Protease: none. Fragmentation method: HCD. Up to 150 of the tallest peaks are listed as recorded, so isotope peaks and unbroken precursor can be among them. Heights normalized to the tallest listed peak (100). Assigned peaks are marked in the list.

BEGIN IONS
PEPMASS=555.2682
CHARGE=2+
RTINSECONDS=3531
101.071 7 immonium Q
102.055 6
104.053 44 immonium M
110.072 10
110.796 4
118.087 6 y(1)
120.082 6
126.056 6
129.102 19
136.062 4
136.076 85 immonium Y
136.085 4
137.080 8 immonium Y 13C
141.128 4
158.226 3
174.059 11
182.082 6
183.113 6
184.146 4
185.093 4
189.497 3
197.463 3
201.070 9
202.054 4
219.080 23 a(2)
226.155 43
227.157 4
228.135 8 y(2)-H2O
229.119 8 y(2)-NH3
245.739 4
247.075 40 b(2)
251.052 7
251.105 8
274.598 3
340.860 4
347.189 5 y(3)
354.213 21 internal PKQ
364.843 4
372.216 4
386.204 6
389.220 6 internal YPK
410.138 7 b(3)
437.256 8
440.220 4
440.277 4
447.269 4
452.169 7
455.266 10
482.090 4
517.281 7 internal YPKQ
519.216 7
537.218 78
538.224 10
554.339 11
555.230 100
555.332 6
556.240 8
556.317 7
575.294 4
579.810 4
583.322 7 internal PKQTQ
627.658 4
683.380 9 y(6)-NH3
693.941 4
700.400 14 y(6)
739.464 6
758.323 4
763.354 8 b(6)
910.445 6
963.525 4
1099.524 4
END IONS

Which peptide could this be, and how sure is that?
MDYPKQTQV
Estimated probability: 85%